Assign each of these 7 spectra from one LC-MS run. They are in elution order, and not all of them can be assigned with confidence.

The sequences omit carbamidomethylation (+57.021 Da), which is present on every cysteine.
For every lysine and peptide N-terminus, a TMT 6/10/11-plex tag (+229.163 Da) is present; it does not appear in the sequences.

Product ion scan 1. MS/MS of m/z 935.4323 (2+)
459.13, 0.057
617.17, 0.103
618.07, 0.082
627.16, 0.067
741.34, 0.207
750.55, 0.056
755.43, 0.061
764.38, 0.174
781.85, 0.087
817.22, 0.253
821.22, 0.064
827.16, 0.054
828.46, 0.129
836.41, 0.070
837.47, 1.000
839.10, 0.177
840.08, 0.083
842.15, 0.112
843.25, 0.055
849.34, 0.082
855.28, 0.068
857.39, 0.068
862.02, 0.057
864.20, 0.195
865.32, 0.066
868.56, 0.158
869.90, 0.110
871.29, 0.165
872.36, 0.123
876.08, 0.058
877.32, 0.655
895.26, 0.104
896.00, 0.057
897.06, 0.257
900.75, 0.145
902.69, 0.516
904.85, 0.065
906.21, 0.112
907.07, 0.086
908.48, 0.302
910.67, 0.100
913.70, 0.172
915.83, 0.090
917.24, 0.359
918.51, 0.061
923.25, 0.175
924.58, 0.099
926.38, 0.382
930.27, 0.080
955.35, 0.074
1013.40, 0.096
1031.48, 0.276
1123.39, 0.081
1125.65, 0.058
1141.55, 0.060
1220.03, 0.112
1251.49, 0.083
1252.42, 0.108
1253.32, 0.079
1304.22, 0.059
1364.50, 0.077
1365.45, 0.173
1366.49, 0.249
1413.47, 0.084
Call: EGSQGELTPANS[+79.9663]QSR - 0.50; alternatively EGSQGELTPANSQS[+79.9663]R - 0.40
Same sequence; the site is what is uncertain.
Interpreted peaks (first sequence):
459.13, 0.057 <y4-H3PO4+>
617.17, 0.103 <?>
618.07, 0.082 <?>
627.16, 0.067 <?>
741.34, 0.207 <y7-H3PO4+>
750.55, 0.056 <?>
755.43, 0.061 <?>
764.38, 0.174 <?>
781.85, 0.087 <?>
817.22, 0.253 <b6+>
821.22, 0.064 <y7-H2O+>
827.16, 0.054 <?>
828.46, 0.129 <?>
836.41, 0.070 <?>
837.47, 1.000 <?>
839.10, 0.177 <y7+>
840.08, 0.083 <y7+ isotope>
842.15, 0.112 <y8-H3PO4+>
843.25, 0.055 <y8-H3PO4+ isotope>
849.34, 0.082 <?>
855.28, 0.068 <?>
857.39, 0.068 <?>
862.02, 0.057 <?>
864.20, 0.195 <?>
865.32, 0.066 <?>
868.56, 0.158 <?>
869.90, 0.110 <?>
871.29, 0.165 <?>
872.36, 0.123 <?>
876.08, 0.058 <?>
877.32, 0.655 <?>
895.26, 0.104 <?>
896.00, 0.057 <?>
897.06, 0.257 <?>
900.75, 0.145 <?>
902.69, 0.516 <?>
904.85, 0.065 <?>
906.21, 0.112 <?>
907.07, 0.086 <?>
908.48, 0.302 <?>
910.67, 0.100 <?>
913.70, 0.172 <?>
915.83, 0.090 <?>
917.24, 0.359 <?>
918.51, 0.061 <?>
923.25, 0.175 <y8-NH3+>
924.58, 0.099 <?>
926.38, 0.382 <precursor-H2O++>
930.27, 0.080 <b7+>
955.35, 0.074 <y9-H3PO4+>
1013.40, 0.096 <b8-H2O+>
1031.48, 0.276 <b8+>
1123.39, 0.081 <?>
1125.65, 0.058 <?>
1141.55, 0.060 <y11-H3PO4+>
1220.03, 0.112 <?>
1251.49, 0.083 <?>
1252.42, 0.108 <?>
1253.32, 0.079 <?>
1304.22, 0.059 <?>
1364.50, 0.077 <?>
1365.45, 0.173 <?>
1366.49, 0.249 <?>
1413.47, 0.084 <y14-H3PO4+>

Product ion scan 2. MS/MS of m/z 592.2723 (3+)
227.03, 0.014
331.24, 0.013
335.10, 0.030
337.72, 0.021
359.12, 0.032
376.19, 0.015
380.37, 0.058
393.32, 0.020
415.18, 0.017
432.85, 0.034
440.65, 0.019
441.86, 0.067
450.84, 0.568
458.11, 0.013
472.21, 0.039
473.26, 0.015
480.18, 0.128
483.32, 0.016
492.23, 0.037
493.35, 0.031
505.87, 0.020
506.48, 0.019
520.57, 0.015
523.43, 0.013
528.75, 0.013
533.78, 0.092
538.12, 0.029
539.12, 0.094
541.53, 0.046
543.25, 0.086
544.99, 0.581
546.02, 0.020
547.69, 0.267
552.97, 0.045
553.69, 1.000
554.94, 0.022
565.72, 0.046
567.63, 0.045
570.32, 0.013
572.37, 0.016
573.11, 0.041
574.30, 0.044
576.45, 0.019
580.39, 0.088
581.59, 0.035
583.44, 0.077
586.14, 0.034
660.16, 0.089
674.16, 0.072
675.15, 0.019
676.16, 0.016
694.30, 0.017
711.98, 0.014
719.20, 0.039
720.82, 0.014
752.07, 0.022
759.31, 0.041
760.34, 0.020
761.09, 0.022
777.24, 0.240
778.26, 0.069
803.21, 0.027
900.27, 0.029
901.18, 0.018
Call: YLSTT[+79.9663]PETTHCR - 0.98
Interpreted peaks:
227.03, 0.014 <?>
331.24, 0.013 <?>
335.10, 0.030 <y2+>
337.72, 0.021 <?>
359.12, 0.032 <?>
376.19, 0.015 <?>
380.37, 0.058 <?>
393.32, 0.020 <?>
415.18, 0.017 <?>
432.85, 0.034 <?>
440.65, 0.019 <?>
441.86, 0.067 <?>
450.84, 0.568 <y7++>
458.11, 0.013 <?>
472.21, 0.039 <y3+>
473.26, 0.015 <y3+ isotope>
480.18, 0.128 <?>
483.32, 0.016 <?>
492.23, 0.037 <y8-H3PO4++>
493.35, 0.031 <?>
505.87, 0.020 <?>
506.48, 0.019 <?>
520.57, 0.015 <?>
523.43, 0.013 <?>
528.75, 0.013 <?>
533.78, 0.092 <?>
538.12, 0.029 <?>
539.12, 0.094 <?>
541.53, 0.046 <?>
543.25, 0.086 <?>
544.99, 0.581 <?>
546.02, 0.020 <?>
547.69, 0.267 <?>
552.97, 0.045 <?>
553.69, 1.000 <?>
554.94, 0.022 <?>
565.72, 0.046 <?>
567.63, 0.045 <?>
570.32, 0.013 <?>
572.37, 0.016 <?>
573.11, 0.041 <y4+>
574.30, 0.044 <?>
576.45, 0.019 <?>
580.39, 0.088 <?>
581.59, 0.035 <?>
583.44, 0.077 <?>
586.14, 0.034 <?>
660.16, 0.089 <?>
674.16, 0.072 <y5+>
675.15, 0.019 <y5+ isotope>
676.16, 0.016 <?>
694.30, 0.017 <?>
711.98, 0.014 <?>
719.20, 0.039 <?>
720.82, 0.014 <?>
752.07, 0.022 <b11-H3PO4++>
759.31, 0.041 <?>
760.34, 0.020 <?>
761.09, 0.022 <?>
777.24, 0.240 <b5-H3PO4+>
778.26, 0.069 <b5-H3PO4+ isotope>
803.21, 0.027 <y6+>
900.27, 0.029 <y7+>
901.18, 0.018 <y7+ isotope>

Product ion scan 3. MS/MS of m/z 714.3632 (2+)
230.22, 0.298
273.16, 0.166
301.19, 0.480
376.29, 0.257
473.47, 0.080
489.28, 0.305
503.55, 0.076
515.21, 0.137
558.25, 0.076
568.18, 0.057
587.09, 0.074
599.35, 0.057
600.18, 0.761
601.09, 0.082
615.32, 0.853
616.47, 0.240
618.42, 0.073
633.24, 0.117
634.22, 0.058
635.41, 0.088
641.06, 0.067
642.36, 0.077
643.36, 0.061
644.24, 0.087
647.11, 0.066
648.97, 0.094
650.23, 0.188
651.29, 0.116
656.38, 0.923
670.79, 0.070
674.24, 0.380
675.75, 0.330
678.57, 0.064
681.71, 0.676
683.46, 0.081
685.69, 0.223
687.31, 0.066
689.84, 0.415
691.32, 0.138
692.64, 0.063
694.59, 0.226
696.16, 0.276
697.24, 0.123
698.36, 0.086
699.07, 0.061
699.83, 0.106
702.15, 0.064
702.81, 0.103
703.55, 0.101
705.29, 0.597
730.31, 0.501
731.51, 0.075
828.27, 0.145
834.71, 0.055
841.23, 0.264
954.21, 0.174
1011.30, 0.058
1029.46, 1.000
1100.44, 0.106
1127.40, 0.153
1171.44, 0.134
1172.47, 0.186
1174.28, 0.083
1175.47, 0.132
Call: APSDDGS[+79.9663]LK - 0.99
Interpreted peaks:
230.22, 0.298 <?>
273.16, 0.166 <a1+>
301.19, 0.480 <b1+>
376.29, 0.257 <y1+>
473.47, 0.080 <?>
489.28, 0.305 <y2+>
503.55, 0.076 <?>
515.21, 0.137 <?>
558.25, 0.076 <y3-H3PO4+>
568.18, 0.057 <?>
587.09, 0.074 <?>
599.35, 0.057 <?>
600.18, 0.761 <b4+>
601.09, 0.082 <b4+ isotope>
615.32, 0.853 <y4-H3PO4+>
616.47, 0.240 <y4-H3PO4+ isotope>
618.42, 0.073 <?>
633.24, 0.117 <?>
634.22, 0.058 <?>
635.41, 0.088 <?>
641.06, 0.067 <?>
642.36, 0.077 <?>
643.36, 0.061 <?>
644.24, 0.087 <?>
647.11, 0.066 <?>
648.97, 0.094 <?>
650.23, 0.188 <?>
651.29, 0.116 <?>
656.38, 0.923 <y3+>
670.79, 0.070 <?>
674.24, 0.380 <?>
675.75, 0.330 <?>
678.57, 0.064 <?>
681.71, 0.676 <?>
683.46, 0.081 <?>
685.69, 0.223 <?>
687.31, 0.066 <a5+>
689.84, 0.415 <?>
691.32, 0.138 <?>
692.64, 0.063 <?>
694.59, 0.226 <?>
696.16, 0.276 <?>
697.24, 0.123 <?>
698.36, 0.086 <?>
699.07, 0.061 <?>
699.83, 0.106 <?>
702.15, 0.064 <?>
702.81, 0.103 <?>
703.55, 0.101 <?>
705.29, 0.597 <precursor-H2O++>
730.31, 0.501 <y5-H3PO4+>
731.51, 0.075 <?>
828.27, 0.145 <y5+>
834.71, 0.055 <?>
841.23, 0.264 <b7-H3PO4+>
954.21, 0.174 <b8-H3PO4+>
1011.30, 0.058 <?>
1029.46, 1.000 <y8-H3PO4+>
1100.44, 0.106 <?>
1127.40, 0.153 <y8+>
1171.44, 0.134 <?>
1172.47, 0.186 <?>
1174.28, 0.083 <?>
1175.47, 0.132 <?>

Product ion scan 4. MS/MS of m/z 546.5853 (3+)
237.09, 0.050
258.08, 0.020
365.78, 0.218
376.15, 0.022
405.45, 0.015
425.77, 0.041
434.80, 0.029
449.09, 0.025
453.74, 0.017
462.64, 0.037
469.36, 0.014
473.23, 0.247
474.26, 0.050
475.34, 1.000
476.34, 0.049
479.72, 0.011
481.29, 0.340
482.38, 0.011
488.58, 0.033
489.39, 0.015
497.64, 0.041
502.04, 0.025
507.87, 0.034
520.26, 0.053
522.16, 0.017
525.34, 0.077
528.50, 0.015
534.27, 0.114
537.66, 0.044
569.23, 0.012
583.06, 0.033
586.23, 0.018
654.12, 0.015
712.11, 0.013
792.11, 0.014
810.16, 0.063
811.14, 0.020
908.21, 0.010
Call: S[+79.9663]LSGSS[+79.9663]PCPK - 0.40; alternatively SLS[+79.9663]GSS[+79.9663]PCPK - 0.35; alternatively SLSGS[+79.9663]S[+79.9663]PCPK - 0.10; alternatively S[+79.9663]LSGS[+79.9663]SPCPK - 0.05
Same sequence; the site is what is uncertain.
Interpreted peaks (first sequence):
237.09, 0.050 <y2++>
258.08, 0.020 <?>
365.78, 0.218 <y4++>
376.15, 0.022 <y1+>
405.45, 0.015 <?>
425.77, 0.041 <?>
434.80, 0.029 <?>
449.09, 0.025 <y5++>
453.74, 0.017 <?>
462.64, 0.037 <?>
469.36, 0.014 <?>
473.23, 0.247 <y2+>
474.26, 0.050 <y2+ isotope>
475.34, 1.000 <?>
476.34, 0.049 <?>
479.72, 0.011 <?>
481.29, 0.340 <?>
482.38, 0.011 <?>
488.58, 0.033 <?>
489.39, 0.015 <?>
497.64, 0.041 <?>
502.04, 0.025 <?>
507.87, 0.034 <?>
520.26, 0.053 <?>
522.16, 0.017 <?>
525.34, 0.077 <?>
528.50, 0.015 <?>
534.27, 0.114 <b8-H3PO4++>
537.66, 0.044 <?>
569.23, 0.012 <?>
583.06, 0.033 <?>
586.23, 0.018 <?>
654.12, 0.015 <?>
712.11, 0.013 <?>
792.11, 0.014 <?>
810.16, 0.063 <?>
811.14, 0.020 <?>
908.21, 0.010 <?>

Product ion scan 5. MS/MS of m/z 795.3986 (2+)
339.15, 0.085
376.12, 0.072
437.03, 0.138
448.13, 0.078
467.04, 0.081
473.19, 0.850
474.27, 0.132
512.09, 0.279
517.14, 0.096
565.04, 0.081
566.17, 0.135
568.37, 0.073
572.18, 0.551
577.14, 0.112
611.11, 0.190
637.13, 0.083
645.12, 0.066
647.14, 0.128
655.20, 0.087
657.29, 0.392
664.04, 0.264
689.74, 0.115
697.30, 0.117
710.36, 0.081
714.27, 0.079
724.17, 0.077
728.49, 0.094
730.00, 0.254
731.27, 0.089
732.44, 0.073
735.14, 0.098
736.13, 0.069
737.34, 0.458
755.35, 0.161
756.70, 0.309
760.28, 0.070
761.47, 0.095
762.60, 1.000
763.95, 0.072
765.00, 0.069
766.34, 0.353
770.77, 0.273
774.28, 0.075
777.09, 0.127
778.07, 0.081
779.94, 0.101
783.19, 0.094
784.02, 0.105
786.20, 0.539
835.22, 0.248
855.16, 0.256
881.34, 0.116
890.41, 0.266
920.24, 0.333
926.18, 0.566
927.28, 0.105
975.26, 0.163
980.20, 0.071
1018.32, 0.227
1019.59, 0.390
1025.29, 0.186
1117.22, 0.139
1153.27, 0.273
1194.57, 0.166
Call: QDVPPS[+79.9663]PSQVAR - 0.85
Interpreted peaks:
339.15, 0.085 <?>
376.12, 0.072 <?>
437.03, 0.138 <?>
448.13, 0.078 <?>
467.04, 0.081 <?>
473.19, 0.850 <y4+ or b2+>
474.27, 0.132 <?>
512.09, 0.279 <?>
517.14, 0.096 <?>
565.04, 0.081 <?>
566.17, 0.135 <?>
568.37, 0.073 <?>
572.18, 0.551 <b3+>
577.14, 0.112 <?>
611.11, 0.190 <?>
637.13, 0.083 <?>
645.12, 0.066 <?>
647.14, 0.128 <?>
655.20, 0.087 <?>
657.29, 0.392 <y6+>
664.04, 0.264 <?>
689.74, 0.115 <?>
697.30, 0.117 <?>
710.36, 0.081 <?>
714.27, 0.079 <?>
724.17, 0.077 <?>
728.49, 0.094 <?>
730.00, 0.254 <?>
731.27, 0.089 <?>
732.44, 0.073 <?>
735.14, 0.098 <?>
736.13, 0.069 <?>
737.34, 0.458 <?>
755.35, 0.161 <?>
756.70, 0.309 <?>
760.28, 0.070 <?>
761.47, 0.095 <?>
762.60, 1.000 <?>
763.95, 0.072 <?>
765.00, 0.069 <?>
766.34, 0.353 <b5+>
770.77, 0.273 <?>
774.28, 0.075 <?>
777.09, 0.127 <?>
778.07, 0.081 <?>
779.94, 0.101 <?>
783.19, 0.094 <?>
784.02, 0.105 <?>
786.20, 0.539 <precursor-H2O++>
835.22, 0.248 <?>
855.16, 0.256 <?>
881.34, 0.116 <?>
890.41, 0.266 <?>
920.24, 0.333 <?>
926.18, 0.566 <?>
927.28, 0.105 <?>
975.26, 0.163 <?>
980.20, 0.071 <?>
1018.32, 0.227 <y9+>
1019.59, 0.390 <y10-H3PO4+ or b8-H3PO4+>
1025.29, 0.186 <?>
1117.22, 0.139 <?>
1153.27, 0.273 <?>
1194.57, 0.166 <?>

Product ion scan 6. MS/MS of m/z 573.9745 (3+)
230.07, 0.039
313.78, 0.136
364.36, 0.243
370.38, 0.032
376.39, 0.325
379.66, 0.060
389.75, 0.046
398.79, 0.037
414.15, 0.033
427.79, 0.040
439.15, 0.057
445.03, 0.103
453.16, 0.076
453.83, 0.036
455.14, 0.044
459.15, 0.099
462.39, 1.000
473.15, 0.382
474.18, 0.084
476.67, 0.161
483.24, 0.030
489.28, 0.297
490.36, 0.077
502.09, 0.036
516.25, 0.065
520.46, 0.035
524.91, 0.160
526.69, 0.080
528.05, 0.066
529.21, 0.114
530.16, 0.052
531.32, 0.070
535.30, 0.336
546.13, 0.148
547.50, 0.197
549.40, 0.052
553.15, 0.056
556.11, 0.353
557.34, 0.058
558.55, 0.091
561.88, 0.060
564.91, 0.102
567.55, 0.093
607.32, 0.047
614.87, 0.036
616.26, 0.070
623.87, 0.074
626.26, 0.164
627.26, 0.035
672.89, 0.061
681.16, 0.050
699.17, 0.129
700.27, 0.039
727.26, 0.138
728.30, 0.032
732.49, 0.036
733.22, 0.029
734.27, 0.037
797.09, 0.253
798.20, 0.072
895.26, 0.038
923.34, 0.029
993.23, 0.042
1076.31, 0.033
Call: SSS[+79.9663]PEPVTHLK - 0.50; alternatively SS[+79.9663]SPEPVTHLK - 0.25; alternatively S[+79.9663]SSPEPVTHLK - 0.20
Same sequence; the site is what is uncertain.
Interpreted peaks (first sequence):
230.07, 0.039 <?>
313.78, 0.136 <y3++>
364.36, 0.243 <y4++>
370.38, 0.032 <?>
376.39, 0.325 <y1+>
379.66, 0.060 <?>
389.75, 0.046 <?>
398.79, 0.037 <?>
414.15, 0.033 <?>
427.79, 0.040 <?>
439.15, 0.057 <?>
445.03, 0.103 <?>
453.16, 0.076 <?>
453.83, 0.036 <?>
455.14, 0.044 <?>
459.15, 0.099 <?>
462.39, 1.000 <y6++>
473.15, 0.382 <b3-H3PO4+>
474.18, 0.084 <b3-H3PO4+ isotope>
476.67, 0.161 <?>
483.24, 0.030 <?>
489.28, 0.297 <y2+>
490.36, 0.077 <y2+ isotope>
502.09, 0.036 <?>
516.25, 0.065 <?>
520.46, 0.035 <?>
524.91, 0.160 <?>
526.69, 0.080 <y7++>
528.05, 0.066 <?>
529.21, 0.114 <?>
530.16, 0.052 <?>
531.32, 0.070 <?>
535.30, 0.336 <?>
546.13, 0.148 <?>
547.50, 0.197 <b8++>
549.40, 0.052 <?>
553.15, 0.056 <b3-H2O+>
556.11, 0.353 <?>
557.34, 0.058 <?>
558.55, 0.091 <?>
561.88, 0.060 <?>
564.91, 0.102 <?>
567.55, 0.093 <b9-H3PO4++>
607.32, 0.047 <?>
614.87, 0.036 <?>
616.26, 0.070 <b9++>
623.87, 0.074 <b10-H3PO4++>
626.26, 0.164 <y3+>
627.26, 0.035 <y3+ isotope>
672.89, 0.061 <b10++>
681.16, 0.050 <?>
699.17, 0.129 <b5-H3PO4+>
700.27, 0.039 <b5-H3PO4+ isotope>
727.26, 0.138 <y4+>
728.30, 0.032 <y4+ isotope>
732.49, 0.036 <?>
733.22, 0.029 <?>
734.27, 0.037 <?>
797.09, 0.253 <b5+>
798.20, 0.072 <b5+ isotope>
895.26, 0.038 <b7-H3PO4+>
923.34, 0.029 <y6+>
993.23, 0.042 <b7+>
1076.31, 0.033 <b8-H2O+>

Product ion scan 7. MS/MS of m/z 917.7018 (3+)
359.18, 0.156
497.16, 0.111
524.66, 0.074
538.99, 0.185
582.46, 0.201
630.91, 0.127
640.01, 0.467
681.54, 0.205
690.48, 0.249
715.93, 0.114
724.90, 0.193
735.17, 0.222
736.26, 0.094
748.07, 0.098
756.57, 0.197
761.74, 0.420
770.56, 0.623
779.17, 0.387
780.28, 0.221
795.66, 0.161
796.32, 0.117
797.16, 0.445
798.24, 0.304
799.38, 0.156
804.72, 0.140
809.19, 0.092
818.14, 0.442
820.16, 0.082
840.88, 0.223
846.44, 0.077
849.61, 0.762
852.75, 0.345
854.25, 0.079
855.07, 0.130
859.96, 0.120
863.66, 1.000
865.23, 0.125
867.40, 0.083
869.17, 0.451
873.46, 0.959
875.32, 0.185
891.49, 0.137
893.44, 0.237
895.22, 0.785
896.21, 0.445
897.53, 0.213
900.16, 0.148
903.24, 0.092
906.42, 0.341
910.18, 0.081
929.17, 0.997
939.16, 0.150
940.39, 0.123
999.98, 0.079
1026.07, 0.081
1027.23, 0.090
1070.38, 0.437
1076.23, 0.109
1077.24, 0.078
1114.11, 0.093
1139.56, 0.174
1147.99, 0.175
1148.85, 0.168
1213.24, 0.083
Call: ECSEFGHSDTCWMPGQSS[+79.9663]PSR - 0.70; alternatively ECSEFGHSDTCWMPGQS[+79.9663]SPSR - 0.15; alternatively ECSEFGHSDTCWMPGQSSPS[+79.9663]R - 0.15
Same sequence; the site is what is uncertain.
Interpreted peaks (first sequence):
359.18, 0.156 <y3+ or b1+>
497.16, 0.111 <?>
524.66, 0.074 <?>
538.99, 0.185 <?>
582.46, 0.201 <b8++>
630.91, 0.127 <?>
640.01, 0.467 <b9++>
681.54, 0.205 <?>
690.48, 0.249 <b10++>
715.93, 0.114 <?>
724.90, 0.193 <?>
735.17, 0.222 <b4+>
736.26, 0.094 <b4+ isotope>
748.07, 0.098 <?>
756.57, 0.197 <?>
761.74, 0.420 <?>
770.56, 0.623 <b11++>
779.17, 0.387 <?>
780.28, 0.221 <?>
795.66, 0.161 <?>
796.32, 0.117 <?>
797.16, 0.445 <y8-H3PO4+>
798.24, 0.304 <?>
799.38, 0.156 <?>
804.72, 0.140 <?>
809.19, 0.092 <?>
818.14, 0.442 <?>
820.16, 0.082 <?>
840.88, 0.223 <?>
846.44, 0.077 <?>
849.61, 0.762 <?>
852.75, 0.345 <?>
854.25, 0.079 <?>
855.07, 0.130 <?>
859.96, 0.120 <?>
863.66, 1.000 <b12++>
865.23, 0.125 <?>
867.40, 0.083 <?>
869.17, 0.451 <?>
873.46, 0.959 <?>
875.32, 0.185 <?>
891.49, 0.137 <?>
893.44, 0.237 <?>
895.22, 0.785 <y8+>
896.21, 0.445 <y8+ isotope>
897.53, 0.213 <?>
900.16, 0.148 <?>
903.24, 0.092 <?>
906.42, 0.341 <?>
910.18, 0.081 <?>
929.17, 0.997 <b13++>
939.16, 0.150 <b6+>
940.39, 0.123 <?>
999.98, 0.079 <y17-H2O++>
1026.07, 0.081 <?>
1027.23, 0.090 <?>
1070.38, 0.437 <b16++>
1076.23, 0.109 <b7+>
1077.24, 0.078 <b7+ isotope>
1114.11, 0.093 <?>
1139.56, 0.174 <?>
1147.99, 0.175 <b18-H3PO4++ or y20-H3PO4++>
1148.85, 0.168 <?>
1213.24, 0.083 <?>

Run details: Sample species: Mus musculus. Experimental condition: strain: Collaborative Cross strains (mixed in multiplex); material: liver; treatment: fasted 6 hours; extract: Fe-NTA phosphopeptide enrichment; multiplexed samples: male and female mice of 58 Collaborative Cross strains plus pooled reference. Proteolysis was carried out with trypsin. How were the ions fragmented? By CID. Fragments were measured at unit resolution, so match them within 0.5 m/z.